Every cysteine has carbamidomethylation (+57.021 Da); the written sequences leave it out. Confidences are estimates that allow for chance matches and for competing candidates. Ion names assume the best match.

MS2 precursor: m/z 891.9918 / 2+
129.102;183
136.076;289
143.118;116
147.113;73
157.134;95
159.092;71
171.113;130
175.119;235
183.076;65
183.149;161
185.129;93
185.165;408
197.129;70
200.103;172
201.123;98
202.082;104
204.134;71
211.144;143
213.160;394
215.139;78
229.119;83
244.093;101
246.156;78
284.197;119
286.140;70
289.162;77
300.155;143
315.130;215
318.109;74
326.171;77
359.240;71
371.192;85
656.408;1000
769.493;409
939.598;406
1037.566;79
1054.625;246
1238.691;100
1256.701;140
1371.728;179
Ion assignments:
m/z 143.12: int. VA-CO
m/z 157.13: int. LA-CO
m/z 159.09: Imm-W
m/z 171.11: int. VA
m/z 175.12: y1+
m/z 183.15: int. IP-CO
m/z 185.13: int. LA
m/z 185.17: a2+
m/z 200.10: int. AQ
m/z 201.12: int. SL
m/z 211.14: int. IP
m/z 213.16: b2+
m/z 244.09: int. QD
m/z 246.16: y2+
m/z 284.20: b3+
m/z 286.14: int. DGI
m/z 315.13: int. AQD
m/z 318.11: int. DW[+15.9949]
m/z 359.24: y3+
m/z 656.41: y6+
m/z 769.49: y7+
m/z 939.60: y9+
m/z 1054.63: y10+
m/z 1238.69: y11-H2O+
m/z 1256.70: y11+
m/z 1371.73: y12+
Ranked matches:
- IVAQDW[+15.9949]DGIIPSLLAR: 90%
Theoretical neutral mass: 1781.9676 Da; Precursor mass error: +0.8 ppm; Intensity explained: 78%; Bonds covered: 11 of 15; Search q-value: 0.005; Protein match: Arginine/ornithine periplasmic binding protein-dependent transporter (aotJ, B6EH61); Location: 68-83; Order not shown by the fragments: I1-V2, G8-I9, P11-L13

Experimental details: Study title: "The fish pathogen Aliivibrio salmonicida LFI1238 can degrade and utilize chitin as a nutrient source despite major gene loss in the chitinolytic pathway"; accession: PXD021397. Sample: Aliivibrio salmonicida LFI1238. The sample: strain: LFI1238; medium: minimal medium with 1% beta-chitin as sole carbon source; time: mid-exponential phase. Cleavage enzyme: trypsin. MS/MS on Q Exactive, fragmentation by HCD.